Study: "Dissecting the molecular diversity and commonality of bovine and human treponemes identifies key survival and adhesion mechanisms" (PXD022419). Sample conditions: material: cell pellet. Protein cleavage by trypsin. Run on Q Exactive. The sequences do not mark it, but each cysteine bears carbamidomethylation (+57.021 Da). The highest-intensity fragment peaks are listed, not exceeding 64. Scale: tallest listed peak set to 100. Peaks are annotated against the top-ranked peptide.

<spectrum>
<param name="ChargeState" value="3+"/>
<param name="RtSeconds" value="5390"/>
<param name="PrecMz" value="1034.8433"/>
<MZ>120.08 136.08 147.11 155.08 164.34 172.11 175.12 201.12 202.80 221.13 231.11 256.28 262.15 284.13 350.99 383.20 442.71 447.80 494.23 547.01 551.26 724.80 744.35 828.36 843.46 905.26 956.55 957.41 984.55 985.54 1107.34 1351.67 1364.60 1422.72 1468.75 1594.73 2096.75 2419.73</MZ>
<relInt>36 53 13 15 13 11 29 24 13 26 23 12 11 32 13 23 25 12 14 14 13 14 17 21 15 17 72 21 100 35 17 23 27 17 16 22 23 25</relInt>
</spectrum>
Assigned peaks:
136.08  Y immonium
175.12  y(1)
262.15  y(2)
284.13  int(PGE)
383.20  int(PGEV)
494.23  y(4)
551.26  y(5)
828.36  y(7)
956.55  a(10)
957.41  y(8)
984.55  b(10)
1364.60  y(11)
What it could be:
#1 IREGGLSSAIPGEVAGMLYMLENYGTMSR 90%
Mods: none; Precursor mass error: +3.1 ppm; Explained intensity: 46%; Backbone bonds with an ion: 8 of 28; Protein: Glutathione hydrolase proenzyme (ggt, A0A0B7GPJ9); Position in protein: 156-184; Neutral mass: 3101.508 Da; Order not shown by the fragments: I1-I10, P11-L18, Y19-L21, N23-Y24, T26-M27